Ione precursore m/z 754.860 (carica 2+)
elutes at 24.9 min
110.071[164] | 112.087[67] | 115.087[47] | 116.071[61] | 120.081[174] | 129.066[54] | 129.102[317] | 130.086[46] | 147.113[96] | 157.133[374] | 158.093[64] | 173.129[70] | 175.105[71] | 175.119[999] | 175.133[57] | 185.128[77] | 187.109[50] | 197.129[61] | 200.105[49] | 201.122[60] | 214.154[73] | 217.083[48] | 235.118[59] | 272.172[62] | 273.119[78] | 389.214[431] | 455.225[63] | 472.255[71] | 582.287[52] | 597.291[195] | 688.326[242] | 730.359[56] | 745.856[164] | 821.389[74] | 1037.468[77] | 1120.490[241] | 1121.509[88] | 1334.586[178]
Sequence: LSDRWYPSDVDR, secure
Formula: C66H97N19O22
Matched intensity: 59%
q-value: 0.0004
Species: Homo sapiens
Precursor neutral mass: 1507.705 Da
Fragment matches:
175.119,y1+
389.214,y3+
688.326,y6+
1037.468,y8+
597.291,y9++
201.122,b2+
472.255,b4+
821.389,b6+
1120.490,b9+
1334.586,b11+
158.093,y1-NH3+
273.119,y2-NH3+
455.225,b4-NH3+
173.129,a2+
745.856,precursor-H2O++
112.087,imm. R-NH3

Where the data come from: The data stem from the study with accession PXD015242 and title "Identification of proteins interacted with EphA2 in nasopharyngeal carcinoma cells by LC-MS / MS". Sample origin: Homo sapiens. Sample conditions: strain: 5-8F nasopharyngeal carcinoma cell line; material: cell lysate; health: nasopharyngeal carcinoma; extract: anti-EphA2 co-immunoprecipitate, SDS-PAGE in-gel tryptic digest. The proteins had been digested by trypsin. Instrument and fragmentation method: Q Exactive, HCD.